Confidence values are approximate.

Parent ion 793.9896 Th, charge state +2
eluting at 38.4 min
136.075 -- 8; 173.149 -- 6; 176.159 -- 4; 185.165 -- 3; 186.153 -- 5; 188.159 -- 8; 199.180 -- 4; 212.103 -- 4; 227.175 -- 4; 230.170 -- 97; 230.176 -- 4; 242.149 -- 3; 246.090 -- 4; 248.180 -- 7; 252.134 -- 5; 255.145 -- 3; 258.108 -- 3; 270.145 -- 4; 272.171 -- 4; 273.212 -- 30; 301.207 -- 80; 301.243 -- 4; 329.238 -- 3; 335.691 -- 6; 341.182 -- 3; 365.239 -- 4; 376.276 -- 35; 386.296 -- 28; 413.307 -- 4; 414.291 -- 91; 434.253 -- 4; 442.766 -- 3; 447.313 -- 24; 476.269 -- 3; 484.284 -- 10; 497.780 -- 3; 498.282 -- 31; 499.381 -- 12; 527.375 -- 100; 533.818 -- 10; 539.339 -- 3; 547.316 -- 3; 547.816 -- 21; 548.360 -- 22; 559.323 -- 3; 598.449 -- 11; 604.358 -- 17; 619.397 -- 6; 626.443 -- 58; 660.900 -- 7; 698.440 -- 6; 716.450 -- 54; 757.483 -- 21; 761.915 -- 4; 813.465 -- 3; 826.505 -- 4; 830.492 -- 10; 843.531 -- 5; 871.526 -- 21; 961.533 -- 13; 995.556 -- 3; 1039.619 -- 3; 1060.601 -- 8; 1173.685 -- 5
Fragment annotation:
internal IL-CO	199.180
internal NP	212.103
internal IL	227.175
tag ion	230.170
internal MN	246.090
internal PAT-H2O	252.134
internal PAT	270.145
a1+	273.212
b1+	301.207
internal PATA	341.182
y1+	376.276
a2+	386.296
b2+	414.291
y2+	447.313
a3+	499.381
b3+	527.375
y3+	548.360
a4+	598.449
y4+	619.397
b4+	626.443
y5-H2O+	698.440
y5+	716.450
b5+	757.483
y6-NH3+	813.465
y6+	830.492
a6+	843.531
b6+	871.526
y7+	961.533
b8+	1039.619
y8+	1060.601
y9+	1173.685
Shortlist:
1) (tmt)-AILVMNPATAK(tmt) (confident)
Mass error: +1.0 ppm | Share of listed intensity explained: 79% | Bonds covered: 10 of 10 | Protein match: Glutamate receptor ionotropic, delta-2 (Grid2, Q63226) | Location: 230-240 | Species: Rattus norvegicus | Neutral mass: 1585.965 Da | Stretches of unproven order: none

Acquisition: The sample originates from Rattus norvegicus. Sample conditions: material: whole brain. The sample was digested using trypsin. Fragmentation was carried out by HCD, with Orbitrap Fusion as the instrument.